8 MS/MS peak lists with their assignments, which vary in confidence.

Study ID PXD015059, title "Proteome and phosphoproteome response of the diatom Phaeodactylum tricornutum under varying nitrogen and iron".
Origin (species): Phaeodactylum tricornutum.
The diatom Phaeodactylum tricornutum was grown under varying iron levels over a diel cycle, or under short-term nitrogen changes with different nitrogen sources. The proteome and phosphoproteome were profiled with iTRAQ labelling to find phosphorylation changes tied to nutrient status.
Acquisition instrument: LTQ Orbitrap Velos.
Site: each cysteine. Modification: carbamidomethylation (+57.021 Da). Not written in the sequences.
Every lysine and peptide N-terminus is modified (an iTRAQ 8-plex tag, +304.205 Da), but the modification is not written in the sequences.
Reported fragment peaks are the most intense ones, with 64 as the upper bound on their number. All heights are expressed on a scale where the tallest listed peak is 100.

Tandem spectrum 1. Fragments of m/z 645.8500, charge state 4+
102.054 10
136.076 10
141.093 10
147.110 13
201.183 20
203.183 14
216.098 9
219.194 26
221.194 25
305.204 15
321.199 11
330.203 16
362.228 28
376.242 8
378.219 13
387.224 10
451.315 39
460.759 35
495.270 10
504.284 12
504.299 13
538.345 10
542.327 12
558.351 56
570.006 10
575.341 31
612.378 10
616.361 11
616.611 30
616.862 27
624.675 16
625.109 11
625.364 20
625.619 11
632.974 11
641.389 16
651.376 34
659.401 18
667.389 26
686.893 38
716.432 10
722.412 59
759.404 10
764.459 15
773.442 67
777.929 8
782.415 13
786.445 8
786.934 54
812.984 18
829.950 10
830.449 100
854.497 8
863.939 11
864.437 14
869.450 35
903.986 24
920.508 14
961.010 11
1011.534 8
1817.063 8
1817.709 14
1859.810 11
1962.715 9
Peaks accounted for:
830.449 y10++
773.442 b5
722.412 y8++
558.351 b3
786.934 y9++
451.315 y1
686.893 y7++
869.450 y5
651.376 y6++
362.228 b1
667.389 y3
903.986 y11++
659.401 b4
641.389 b4-H2O
920.508 b6
782.415 y4
961.010 y12++
102.054 E immonium
216.098 int(TN)
1011.534 y13++
777.929 y9-H2O++
Ranked matches:
1) GPVTNFSEAAKSDSEK picked at isotope +1 (0.99)

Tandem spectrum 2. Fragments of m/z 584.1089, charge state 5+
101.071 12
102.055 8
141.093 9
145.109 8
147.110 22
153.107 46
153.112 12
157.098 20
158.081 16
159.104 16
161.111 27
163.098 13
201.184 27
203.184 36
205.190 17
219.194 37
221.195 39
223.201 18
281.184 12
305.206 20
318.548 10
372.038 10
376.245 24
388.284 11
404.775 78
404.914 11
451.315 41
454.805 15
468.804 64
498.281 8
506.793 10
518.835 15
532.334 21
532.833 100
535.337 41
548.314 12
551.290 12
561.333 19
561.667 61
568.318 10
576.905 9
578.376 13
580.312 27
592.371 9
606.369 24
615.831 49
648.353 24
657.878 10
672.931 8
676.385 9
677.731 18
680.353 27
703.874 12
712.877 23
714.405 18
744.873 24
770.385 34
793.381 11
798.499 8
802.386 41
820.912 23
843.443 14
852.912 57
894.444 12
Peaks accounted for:
532.833 b4++
404.775 b2++
468.804 b3++
852.912 y11++
615.831 y7++
802.386 y10++
451.315 y1
770.385 y10-CH4SO++
680.353 y8++
580.312 y6++
648.353 y8-CH4SO++
376.245 b1
606.369 b5++
744.873 y9++
712.877 y9-CH4SO++
820.912 y11-CH4SO++
305.206 intact tag
714.405 b7++
843.443 b9++
101.071 Q immonium
548.314 y6-CH4SO++
793.381 y10-H2O++
506.793 y5++
498.281 y5-NH3++
102.055 E immonium
Ranked matches:
1) AKQQFTDEEAM(+15.99)QNYRK picked at isotope +1 (0.99)

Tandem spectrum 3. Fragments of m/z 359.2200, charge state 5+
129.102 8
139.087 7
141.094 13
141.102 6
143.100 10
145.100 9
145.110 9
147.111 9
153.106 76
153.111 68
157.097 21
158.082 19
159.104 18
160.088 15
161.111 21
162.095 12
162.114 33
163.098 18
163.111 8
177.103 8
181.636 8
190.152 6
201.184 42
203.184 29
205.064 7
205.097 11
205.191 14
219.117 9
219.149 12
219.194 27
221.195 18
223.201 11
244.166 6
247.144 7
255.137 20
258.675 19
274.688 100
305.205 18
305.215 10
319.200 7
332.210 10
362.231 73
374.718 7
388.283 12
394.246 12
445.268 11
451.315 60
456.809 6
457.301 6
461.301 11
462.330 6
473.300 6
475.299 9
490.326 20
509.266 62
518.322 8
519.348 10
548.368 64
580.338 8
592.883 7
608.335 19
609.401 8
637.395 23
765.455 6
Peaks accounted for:
274.688 y2++
362.231 b1
548.368 y2
509.266 b2
451.315 y1
637.395 int(FGK)
608.335 b3
445.268 b2-CH4SO
305.215 intact tag
519.348 y4++
580.338 a3
592.883 y5++
Ranked matches:
1) GM(+15.99)VFGKPK (0.99)
Error: -11.6 ppm

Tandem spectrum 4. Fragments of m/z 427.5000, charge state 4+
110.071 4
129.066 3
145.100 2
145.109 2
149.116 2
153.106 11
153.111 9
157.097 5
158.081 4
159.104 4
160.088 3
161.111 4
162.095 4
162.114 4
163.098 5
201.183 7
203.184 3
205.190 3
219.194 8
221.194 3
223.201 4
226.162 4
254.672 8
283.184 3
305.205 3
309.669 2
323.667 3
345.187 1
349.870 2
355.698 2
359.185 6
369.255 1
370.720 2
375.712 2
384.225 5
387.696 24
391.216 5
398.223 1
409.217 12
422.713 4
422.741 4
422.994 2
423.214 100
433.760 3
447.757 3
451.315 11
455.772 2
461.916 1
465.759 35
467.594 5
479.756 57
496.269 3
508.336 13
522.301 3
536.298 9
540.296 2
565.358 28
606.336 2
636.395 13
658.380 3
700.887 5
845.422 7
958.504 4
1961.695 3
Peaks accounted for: no ion series assigned
Ranked matches: not identified

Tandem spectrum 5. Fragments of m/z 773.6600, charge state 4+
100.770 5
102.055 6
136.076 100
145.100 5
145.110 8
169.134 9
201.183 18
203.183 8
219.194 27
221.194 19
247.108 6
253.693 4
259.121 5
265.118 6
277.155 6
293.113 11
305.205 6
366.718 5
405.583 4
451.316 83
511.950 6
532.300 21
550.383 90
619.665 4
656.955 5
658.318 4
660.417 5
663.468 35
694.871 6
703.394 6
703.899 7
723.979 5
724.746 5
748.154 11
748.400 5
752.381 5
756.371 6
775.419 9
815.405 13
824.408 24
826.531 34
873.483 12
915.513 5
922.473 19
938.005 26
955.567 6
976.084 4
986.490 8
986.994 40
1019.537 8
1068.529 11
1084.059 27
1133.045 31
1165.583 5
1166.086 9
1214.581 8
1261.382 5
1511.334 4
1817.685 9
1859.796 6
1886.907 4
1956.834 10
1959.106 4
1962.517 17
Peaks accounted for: no ion series assigned
Ranked matches: unidentified

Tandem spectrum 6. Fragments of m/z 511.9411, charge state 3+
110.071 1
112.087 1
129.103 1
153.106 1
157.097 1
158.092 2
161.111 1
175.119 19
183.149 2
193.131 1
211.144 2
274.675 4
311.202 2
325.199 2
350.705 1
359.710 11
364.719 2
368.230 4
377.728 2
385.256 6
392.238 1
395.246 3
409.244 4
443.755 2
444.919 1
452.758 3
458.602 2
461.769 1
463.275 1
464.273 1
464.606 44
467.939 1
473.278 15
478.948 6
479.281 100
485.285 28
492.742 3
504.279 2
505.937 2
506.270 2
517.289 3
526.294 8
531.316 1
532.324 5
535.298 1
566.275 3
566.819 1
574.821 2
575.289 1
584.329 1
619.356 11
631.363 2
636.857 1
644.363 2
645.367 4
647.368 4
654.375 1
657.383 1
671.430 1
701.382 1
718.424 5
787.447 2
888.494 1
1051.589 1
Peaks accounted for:
479.281 prec-H3PO4+++
175.119 y1
359.710 y6++
619.356 y5
526.294 b7-H3PO4++
385.256 y3
718.424 y6
532.324 y4
409.244 b5-H3PO4++
274.675 b2++
368.230 y3-NH3
566.275 b7-H2O++
492.742 b6-H2O++
452.758 b6-H3PO4++
787.447 y7-H3PO4
158.092 y1-NH3
574.821 b8-H3PO4++
211.144 int(PL)
183.149 int(PL-CO)
506.270 prec-NH3+++
325.199 b3++
505.937 prec-H2O+++
350.705 y6-H2O++
392.238 b1
1051.589 b7-H3PO4
888.494 y8-H3PO4
575.289 b7++
193.131 y3++
531.316 b2-NH3
112.087 R-NH3 immonium
Ranked matches:
1) SRTS(+79.97)VSFPLR (0.95)
Error: -0.3 ppm

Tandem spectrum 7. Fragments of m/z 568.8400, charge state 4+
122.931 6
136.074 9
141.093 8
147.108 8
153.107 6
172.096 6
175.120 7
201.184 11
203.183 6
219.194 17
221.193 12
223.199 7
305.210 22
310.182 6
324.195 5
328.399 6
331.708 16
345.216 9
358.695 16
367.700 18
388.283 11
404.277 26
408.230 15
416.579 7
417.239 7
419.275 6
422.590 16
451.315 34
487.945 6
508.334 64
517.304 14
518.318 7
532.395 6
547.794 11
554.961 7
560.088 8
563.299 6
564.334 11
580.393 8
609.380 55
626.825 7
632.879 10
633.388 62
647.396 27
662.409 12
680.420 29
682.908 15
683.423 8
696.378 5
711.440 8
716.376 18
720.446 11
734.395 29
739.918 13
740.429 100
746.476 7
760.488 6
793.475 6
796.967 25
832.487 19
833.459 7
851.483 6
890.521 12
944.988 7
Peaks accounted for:
740.429 b8++
508.334 y2
633.388 b6++
609.380 y3
451.315 y1
734.395 b4
680.420 y4
647.396 int(KVD)
404.277 b1
796.967 b9++
305.210 intact tag
832.487 b10++
716.376 b4-H2O
331.708 y4-H2O++
682.908 b7++
890.521 y6-H2O
662.409 y4-H2O
564.334 prec-H2O++++
720.446 y8++
711.440 y8-H2O++
518.318 b2
833.459 b5
760.488 int(KVDL)
Ranked matches:
1) VNDTVKVDLATGK (0.99)
Error: -11.3 ppm

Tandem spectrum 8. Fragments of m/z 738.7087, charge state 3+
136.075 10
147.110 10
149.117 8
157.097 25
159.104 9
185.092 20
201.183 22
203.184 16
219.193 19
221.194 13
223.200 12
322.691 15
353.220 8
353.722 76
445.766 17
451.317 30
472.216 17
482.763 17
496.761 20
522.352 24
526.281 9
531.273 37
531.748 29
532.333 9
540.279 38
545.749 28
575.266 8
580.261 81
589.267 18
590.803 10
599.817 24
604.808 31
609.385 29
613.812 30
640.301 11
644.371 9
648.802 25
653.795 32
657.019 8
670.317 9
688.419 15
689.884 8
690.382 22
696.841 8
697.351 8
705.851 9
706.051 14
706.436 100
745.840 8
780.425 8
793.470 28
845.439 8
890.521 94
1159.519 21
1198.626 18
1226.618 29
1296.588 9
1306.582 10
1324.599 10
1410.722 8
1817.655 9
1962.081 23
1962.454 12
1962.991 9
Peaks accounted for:
706.436 y4
890.521 y6
580.261 b7-H2O++
353.722 y4++
540.279 b7-H3PO4++
653.795 b8-H2O++
451.317 y1
613.812 b8-H3PO4++
609.385 y3
1226.618 b8-H3PO4
793.470 y5
545.749 b6++
157.097 int(PS-CO)
522.352 y2
1159.519 b7-H2O
496.761 b6-H3PO4++
185.092 int(PS)
589.267 b7++
472.216 b5++
445.766 y6++
322.691 b3-H3PO4++
688.419 y4-H2O
706.051 prec-H3PO4+++
1306.582 b8-H2O
1324.599 b8
1296.588 a8
705.851 b10-H3PO4++
644.371 b3-H3PO4
745.840 b10-H2O++
Ranked matches:
1) RNS(+79.97)SNFSFPSPSAK (0.95)
Error: -2.2 ppm